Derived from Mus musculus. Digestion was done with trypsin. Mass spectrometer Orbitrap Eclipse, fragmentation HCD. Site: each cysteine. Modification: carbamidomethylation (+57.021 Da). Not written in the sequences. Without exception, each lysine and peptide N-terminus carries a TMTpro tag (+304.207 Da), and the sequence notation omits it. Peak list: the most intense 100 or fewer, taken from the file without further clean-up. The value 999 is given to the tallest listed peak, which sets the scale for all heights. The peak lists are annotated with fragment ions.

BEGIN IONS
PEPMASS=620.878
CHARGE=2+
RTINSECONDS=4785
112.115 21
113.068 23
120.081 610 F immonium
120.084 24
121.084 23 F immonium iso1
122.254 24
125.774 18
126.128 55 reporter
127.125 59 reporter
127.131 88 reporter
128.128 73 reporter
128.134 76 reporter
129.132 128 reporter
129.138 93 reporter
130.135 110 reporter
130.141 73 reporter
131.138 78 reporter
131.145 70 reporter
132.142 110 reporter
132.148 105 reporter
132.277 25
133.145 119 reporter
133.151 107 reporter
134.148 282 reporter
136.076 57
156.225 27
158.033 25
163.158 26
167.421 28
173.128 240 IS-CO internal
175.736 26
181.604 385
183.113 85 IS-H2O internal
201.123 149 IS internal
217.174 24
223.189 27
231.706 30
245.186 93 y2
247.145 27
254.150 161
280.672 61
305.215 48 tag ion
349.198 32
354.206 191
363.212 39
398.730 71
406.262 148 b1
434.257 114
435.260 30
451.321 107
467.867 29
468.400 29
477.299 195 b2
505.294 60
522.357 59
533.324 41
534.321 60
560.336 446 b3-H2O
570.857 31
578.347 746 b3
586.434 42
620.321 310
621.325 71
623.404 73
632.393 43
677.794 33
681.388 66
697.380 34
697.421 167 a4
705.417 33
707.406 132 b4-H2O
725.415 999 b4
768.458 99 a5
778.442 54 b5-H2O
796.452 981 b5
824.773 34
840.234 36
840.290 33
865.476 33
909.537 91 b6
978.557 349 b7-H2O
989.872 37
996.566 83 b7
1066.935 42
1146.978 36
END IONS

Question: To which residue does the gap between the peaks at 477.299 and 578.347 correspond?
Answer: The two peaks differ by 101.048; this matches threonine (T), residue mass 101.048.

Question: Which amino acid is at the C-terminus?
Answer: Leucine or isoleucine (L/I)

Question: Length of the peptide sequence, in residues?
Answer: 9 residues.

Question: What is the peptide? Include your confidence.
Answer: TATFAISIL (confidence 99%)

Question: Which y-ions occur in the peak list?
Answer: y2.

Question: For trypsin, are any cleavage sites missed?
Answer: Zero missed sites.

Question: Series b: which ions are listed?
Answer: b1, b2, b3, b4, b5, b6 and b7.